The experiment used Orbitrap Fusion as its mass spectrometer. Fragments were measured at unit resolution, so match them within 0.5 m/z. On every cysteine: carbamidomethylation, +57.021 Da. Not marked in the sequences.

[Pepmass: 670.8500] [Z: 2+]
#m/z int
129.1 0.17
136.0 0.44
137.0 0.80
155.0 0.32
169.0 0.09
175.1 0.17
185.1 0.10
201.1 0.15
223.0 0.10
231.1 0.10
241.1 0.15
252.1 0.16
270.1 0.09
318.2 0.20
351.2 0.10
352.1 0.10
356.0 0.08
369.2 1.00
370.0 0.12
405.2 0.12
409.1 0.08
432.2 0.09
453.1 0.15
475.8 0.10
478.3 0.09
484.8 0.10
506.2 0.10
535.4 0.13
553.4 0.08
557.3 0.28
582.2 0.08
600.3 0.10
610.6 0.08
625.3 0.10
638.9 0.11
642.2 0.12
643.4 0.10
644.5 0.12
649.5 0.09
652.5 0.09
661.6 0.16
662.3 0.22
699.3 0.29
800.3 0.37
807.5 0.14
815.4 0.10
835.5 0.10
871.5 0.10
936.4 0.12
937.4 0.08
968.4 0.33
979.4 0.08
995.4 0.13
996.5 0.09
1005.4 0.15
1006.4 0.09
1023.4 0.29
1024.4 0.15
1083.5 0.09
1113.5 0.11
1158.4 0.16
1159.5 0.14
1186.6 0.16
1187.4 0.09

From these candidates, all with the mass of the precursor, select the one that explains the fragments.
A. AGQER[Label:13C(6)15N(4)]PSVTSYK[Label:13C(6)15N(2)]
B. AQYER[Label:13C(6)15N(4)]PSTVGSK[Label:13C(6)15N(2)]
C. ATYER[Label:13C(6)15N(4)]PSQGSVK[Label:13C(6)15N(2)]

Which one? A, AGQER[Label:13C(6)15N(4)]PSVTSYK[Label:13C(6)15N(2)]. Count the b and y ions that match: 11 for A, 2 for B and 5 for C.

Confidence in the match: 0.99
Identified fragments: 369.2 = b4-NH3 | 137.0 = y1-H2O | 136.0 = imm. Y | 155.0 = y1 | 1023.4 = b10 | 318.2 = y2 | 129.1 = b2 | 1186.6 = b11 | 1024.4 = b10 13C | 807.5 = a8 | 405.2 = y3 | 370.0 = b4-NH3 13C | 936.4 = b9 | 506.2 = y4 | 835.5 = b8 | 1187.4 = b11 13C | 478.3 = y8++ | 937.4 = b9 13C